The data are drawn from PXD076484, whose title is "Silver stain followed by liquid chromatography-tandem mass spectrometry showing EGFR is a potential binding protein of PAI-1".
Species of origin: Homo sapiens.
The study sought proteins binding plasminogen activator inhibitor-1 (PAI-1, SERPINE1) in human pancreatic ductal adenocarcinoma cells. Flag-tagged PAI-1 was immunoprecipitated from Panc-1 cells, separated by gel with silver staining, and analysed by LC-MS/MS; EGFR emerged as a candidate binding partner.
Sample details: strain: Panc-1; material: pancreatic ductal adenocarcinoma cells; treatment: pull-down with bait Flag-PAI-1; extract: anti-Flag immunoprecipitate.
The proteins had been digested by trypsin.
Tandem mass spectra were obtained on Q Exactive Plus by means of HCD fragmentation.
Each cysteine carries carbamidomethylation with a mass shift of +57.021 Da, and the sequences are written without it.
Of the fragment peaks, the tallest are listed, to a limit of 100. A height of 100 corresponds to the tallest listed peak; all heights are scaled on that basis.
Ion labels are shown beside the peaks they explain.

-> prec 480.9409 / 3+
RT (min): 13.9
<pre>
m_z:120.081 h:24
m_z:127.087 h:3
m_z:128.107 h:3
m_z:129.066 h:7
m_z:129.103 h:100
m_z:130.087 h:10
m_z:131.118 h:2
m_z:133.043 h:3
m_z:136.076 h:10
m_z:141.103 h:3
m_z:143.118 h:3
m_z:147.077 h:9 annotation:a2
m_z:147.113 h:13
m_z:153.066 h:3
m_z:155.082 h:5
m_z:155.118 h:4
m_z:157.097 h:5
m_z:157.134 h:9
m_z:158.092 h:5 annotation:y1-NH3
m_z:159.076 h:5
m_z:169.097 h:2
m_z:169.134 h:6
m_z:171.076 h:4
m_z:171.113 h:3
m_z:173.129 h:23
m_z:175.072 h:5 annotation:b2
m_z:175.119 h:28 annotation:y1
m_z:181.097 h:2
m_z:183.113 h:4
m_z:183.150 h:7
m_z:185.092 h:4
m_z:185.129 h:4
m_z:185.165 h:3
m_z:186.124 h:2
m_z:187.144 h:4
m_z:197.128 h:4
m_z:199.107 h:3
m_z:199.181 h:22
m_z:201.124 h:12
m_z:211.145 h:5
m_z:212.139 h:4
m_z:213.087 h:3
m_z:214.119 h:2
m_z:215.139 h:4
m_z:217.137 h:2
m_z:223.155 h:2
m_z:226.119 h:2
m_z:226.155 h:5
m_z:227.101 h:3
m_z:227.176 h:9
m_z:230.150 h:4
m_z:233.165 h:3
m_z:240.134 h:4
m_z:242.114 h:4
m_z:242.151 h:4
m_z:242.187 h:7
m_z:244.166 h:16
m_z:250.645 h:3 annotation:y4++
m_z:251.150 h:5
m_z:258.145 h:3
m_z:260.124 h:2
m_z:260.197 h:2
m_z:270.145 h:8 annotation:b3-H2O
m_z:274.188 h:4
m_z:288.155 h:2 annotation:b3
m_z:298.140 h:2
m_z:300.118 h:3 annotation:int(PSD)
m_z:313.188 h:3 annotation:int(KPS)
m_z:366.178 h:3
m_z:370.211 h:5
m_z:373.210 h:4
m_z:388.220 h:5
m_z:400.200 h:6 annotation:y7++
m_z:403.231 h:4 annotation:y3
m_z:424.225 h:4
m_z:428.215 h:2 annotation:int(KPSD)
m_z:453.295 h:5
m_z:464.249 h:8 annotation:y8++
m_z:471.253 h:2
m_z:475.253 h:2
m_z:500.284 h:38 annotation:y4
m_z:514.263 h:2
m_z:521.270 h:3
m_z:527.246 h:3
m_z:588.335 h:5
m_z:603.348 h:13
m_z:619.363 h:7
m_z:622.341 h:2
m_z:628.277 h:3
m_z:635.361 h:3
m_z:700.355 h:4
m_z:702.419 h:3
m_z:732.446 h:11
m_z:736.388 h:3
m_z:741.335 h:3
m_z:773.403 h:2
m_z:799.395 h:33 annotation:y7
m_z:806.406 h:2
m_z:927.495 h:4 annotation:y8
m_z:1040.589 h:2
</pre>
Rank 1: SSIIIKPSDPVER (very strong)
PTMs: none | Formula: C63H109N17O21 | Calculated mass: 1439.7984 Da | Protein match: Leucine zipper protein 1 (LUZP1, Q86V48) | Position in protein: 877-889 | Protein's organism: Homo sapiens | Precursor neutral mass: 1439.801 Da | Stretches of unproven order: P7-D9, V11-E12